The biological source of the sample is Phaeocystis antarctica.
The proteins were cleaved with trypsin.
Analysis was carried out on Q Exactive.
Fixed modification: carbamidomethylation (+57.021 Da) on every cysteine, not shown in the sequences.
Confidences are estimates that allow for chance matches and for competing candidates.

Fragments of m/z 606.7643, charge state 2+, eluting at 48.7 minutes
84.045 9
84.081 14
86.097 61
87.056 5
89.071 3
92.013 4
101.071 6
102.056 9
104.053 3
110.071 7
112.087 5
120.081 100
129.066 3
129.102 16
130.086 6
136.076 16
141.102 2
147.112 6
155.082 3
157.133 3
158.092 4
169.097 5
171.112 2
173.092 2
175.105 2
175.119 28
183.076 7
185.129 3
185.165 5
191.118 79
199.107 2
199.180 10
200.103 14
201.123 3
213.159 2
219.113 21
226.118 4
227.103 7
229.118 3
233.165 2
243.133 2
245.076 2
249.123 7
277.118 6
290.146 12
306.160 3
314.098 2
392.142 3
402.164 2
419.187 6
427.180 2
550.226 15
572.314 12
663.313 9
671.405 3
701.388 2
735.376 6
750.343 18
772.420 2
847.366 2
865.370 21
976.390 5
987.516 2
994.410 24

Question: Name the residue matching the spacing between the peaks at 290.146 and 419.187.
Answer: The gap is 129.041, which matches glutamate (E), residue mass 129.043.

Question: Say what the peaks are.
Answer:
| m/z | ion |
|---|---|
| 120.08 | immonium F |
| 191.12 | a(2) |
| 86.10 | immonium L/I |
| 175.12 | y(1) |
| 994.41 | y(8) |
| 219.11 | b(2) |
| 865.37 | y(7) |
| 750.34 | y(6) |
| 550.23 | y(4) |
| 290.15 | y(2) |
| 102.06 | immonium E |
| 663.31 | y(5) |
| 84.05 | immonium E-H2O |
| 249.12 | internal-FE-CO |
| 419.19 | y(3) |
| 277.12 | internal-FE |
| 976.39 | y(8)-H2O |
| 112.09 | immonium R-NH3 |
| 158.09 | y(1)-NH3 |
| 201.12 | internal-SL |
| 104.05 | immonium M |
| 392.14 | internal-FED |
| 402.16 | y(3)-NH3 |
| 847.37 | y(7)-H2O |
| 245.08 | internal-ED |

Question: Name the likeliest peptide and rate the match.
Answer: {"AFEDSLMEDR": "high, 99%"}

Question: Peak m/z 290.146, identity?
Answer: Peak at m/z 290.146, assigned y(2): the last 2 residues (DR), charge 1+.

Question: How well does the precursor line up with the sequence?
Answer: A theoretical m/z of 606.7637 puts the error at +1.0 ppm.

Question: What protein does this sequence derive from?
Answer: STI1 domain-containing protein (PANT1444_LOCUS3404, A0A7S0E4X2), residues 332 to 341.

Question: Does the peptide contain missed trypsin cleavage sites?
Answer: Zero.